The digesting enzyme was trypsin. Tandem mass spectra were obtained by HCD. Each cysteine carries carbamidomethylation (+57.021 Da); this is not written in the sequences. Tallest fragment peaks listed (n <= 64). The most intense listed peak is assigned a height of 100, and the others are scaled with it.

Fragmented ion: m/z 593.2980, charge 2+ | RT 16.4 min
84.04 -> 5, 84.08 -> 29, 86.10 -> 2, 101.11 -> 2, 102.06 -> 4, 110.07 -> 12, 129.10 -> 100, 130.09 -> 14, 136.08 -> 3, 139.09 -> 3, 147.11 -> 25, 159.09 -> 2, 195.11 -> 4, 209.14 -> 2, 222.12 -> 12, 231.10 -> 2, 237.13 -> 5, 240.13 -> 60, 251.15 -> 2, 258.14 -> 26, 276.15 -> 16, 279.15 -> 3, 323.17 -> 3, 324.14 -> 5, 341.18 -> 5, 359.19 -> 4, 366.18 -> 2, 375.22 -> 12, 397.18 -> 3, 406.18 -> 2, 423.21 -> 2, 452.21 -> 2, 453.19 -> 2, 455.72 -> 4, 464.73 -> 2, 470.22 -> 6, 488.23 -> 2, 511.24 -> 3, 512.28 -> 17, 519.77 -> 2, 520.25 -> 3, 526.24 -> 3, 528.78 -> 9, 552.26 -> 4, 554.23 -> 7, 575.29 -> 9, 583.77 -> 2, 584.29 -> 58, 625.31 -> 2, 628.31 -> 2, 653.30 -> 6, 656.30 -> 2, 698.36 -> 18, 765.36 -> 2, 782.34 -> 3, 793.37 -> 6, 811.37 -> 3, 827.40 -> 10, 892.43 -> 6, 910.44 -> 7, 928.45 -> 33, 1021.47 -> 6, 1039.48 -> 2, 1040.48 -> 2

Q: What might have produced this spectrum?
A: EKTEWHVEK (prob. 0.99)

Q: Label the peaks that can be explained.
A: {"y(1)+": 147.11, "y(2)+": 276.15, "y(3)+": 375.22, "y(4)+": 512.28, "y(5)+": 698.36, "y(6)+": 827.40, "y(7)+": 928.45, "y(7)++": 464.73, "y(8)++": 528.78, "b(2)+": 258.14, "b(3)+": 359.19, "b(4)+": 488.23, "b(6)+": 811.37, "b(7)+": 910.44, "b(7)++": 455.72, "b(8)+": 1039.48, "y(1)-H2O+": 129.10, "y(1)-NH3+": 130.09, "y(8)-H2O++": 519.77, "b(2)-H2O+": 240.13, "b(3)-H2O+": 341.18, "b(4)-H2O+": 470.22, "b(5)-H2O+": 656.30, "b(6)-H2O+": 793.37, "b(6)-H2O++": 397.18, "b(7)-H2O+": 892.43, "b(8)-H2O+": 1021.47, "b(8)-H2O++": 511.24, "a(1)+": 102.06, "p-H2O++": 584.29, "int HV-CO": 209.14, "int TE": 231.10, "int HV": 237.13, "int WH": 324.14, "int HVE": 366.18, "int WHV": 423.21, "int EWH": 453.19, "int TEWH": 554.23, "imm. E-H2O": 84.04, "imm. K-NH3": 84.08, "imm. K": 101.11, "imm. H": 110.07, "imm. W": 159.09, "b(8)+ isotope": 1040.48}

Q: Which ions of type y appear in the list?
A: y1, y2, y3, y4, y5, y6, y7 and y8.